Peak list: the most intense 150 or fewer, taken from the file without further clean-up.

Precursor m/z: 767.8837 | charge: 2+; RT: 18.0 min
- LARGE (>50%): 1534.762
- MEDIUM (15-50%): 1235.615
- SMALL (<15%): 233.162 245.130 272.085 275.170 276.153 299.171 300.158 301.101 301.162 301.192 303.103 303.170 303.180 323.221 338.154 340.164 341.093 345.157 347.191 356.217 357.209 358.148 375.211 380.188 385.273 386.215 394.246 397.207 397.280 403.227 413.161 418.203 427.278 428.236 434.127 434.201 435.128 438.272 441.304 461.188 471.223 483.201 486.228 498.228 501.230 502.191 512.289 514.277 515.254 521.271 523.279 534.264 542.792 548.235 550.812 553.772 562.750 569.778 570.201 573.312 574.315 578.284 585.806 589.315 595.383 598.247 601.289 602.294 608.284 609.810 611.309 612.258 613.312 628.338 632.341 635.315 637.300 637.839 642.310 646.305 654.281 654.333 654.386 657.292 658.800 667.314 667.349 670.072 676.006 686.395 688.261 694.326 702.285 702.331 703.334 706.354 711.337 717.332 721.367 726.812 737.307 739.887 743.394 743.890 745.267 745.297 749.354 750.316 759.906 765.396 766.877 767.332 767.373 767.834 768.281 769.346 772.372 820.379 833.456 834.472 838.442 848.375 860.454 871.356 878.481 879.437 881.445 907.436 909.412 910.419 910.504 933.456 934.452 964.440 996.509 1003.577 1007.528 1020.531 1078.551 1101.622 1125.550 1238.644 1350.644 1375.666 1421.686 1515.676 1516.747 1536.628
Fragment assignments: 303.180 [y3+ +AGR], 418.203 [y4+ +D], 515.254 [y5+ +P], 628.338 [y6+ +L], 765.396 [y7+ +H], 878.481 [y8+ +L], 1007.528 [y9+ +E], 569.778 [y10++ +M], 1235.615 [y11+ +P], 1350.644 [y12+ +D], 1421.686 [y13+ +A], 711.337 [y13++], 300.158 [b3+ +IAD], 397.207 [b4+ +P], 657.292 [b6+ +ME], 907.436 [b8+ +LH], 1020.531 [b9+ +L], 498.228 [y5-NH3+], 611.309 [y6-NH3+], 860.454 [y8-H2O+], 609.810 [y11-NH3++], 667.314 [y12-NH3++], 702.331 [y13-H2O++], 879.437 [a8+], 1534.762 [p+], 380.188 [internal ELH], 471.223 [internal PMEL], 608.284 [internal PMELH], 721.367 [internal PMELHL]
Top hit: IADPMELHLPDAGR
Confidence in the match: very strong
Elemental formula: C66H107N19O21S; Calculated mass: 1533.7610 Da; Error: -5.3 ppm; Intensity explained: 72%; Bond coverage: 11 of 13; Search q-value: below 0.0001; Neutral mass: 1533.753 Da; Residues the ladder does not order: A12-R14
Probable co-eluting peptide: IQGLQFVNTMQQK [z=2] - 275.170 [y2+], 299.171 [b3+], 403.227 [y3+], 635.315 [y5+], 749.354 [y6+]

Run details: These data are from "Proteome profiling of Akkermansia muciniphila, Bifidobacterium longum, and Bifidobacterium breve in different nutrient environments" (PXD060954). The sample analysed here came from Akkermansia muciniphila ATCC BAA-835. Experimental condition: strain: ATCC BAA-835; treatment: monoculture; medium: BHI base medium; material: cell pellet; time: 24 h. Digestion enzyme: trypsin. MS used: timsTOF Pro.